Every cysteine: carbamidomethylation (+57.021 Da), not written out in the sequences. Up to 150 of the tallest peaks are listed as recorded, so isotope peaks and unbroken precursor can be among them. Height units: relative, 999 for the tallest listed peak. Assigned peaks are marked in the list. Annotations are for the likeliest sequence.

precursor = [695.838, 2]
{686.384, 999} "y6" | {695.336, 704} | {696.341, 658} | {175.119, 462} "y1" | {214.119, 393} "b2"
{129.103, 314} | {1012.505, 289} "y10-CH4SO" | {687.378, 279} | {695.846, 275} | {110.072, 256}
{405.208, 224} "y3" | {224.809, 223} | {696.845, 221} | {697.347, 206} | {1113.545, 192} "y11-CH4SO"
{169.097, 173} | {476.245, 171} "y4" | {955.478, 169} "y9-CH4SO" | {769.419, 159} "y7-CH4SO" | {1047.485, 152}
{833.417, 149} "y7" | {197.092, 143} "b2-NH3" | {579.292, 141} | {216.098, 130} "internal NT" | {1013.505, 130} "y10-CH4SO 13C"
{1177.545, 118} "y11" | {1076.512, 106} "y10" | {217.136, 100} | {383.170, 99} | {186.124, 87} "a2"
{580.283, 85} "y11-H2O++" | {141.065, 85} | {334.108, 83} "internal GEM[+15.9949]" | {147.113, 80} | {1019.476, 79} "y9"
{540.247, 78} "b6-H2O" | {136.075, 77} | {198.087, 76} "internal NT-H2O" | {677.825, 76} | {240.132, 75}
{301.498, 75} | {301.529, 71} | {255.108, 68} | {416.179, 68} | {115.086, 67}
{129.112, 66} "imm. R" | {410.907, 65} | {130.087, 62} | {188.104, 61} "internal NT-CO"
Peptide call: VNTGGEM[+15.9949]PLATER
Confidence: 99%
Other candidates: nothing close
Theoretical neutral mass: 1389.6558 Da
Share of listed intensity explained: 49%
Protein: Putative cytochrome P450 (cyp0908, Q70AR6)
Residues: 2-14
Organism: Streptomyces peucetius
Observed mass: 1389.661 Da
Stretches of unproven order: V1-N2, G5-E6, P8-L9, T11-E12

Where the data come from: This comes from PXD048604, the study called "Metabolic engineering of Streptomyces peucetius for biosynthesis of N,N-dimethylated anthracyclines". Species of origin: Streptomyces peucetius subsp. caesius. Protease for the digest: trypsin. The instrument in this experiment was Q Exactive HF; ions were fragmented by HCD.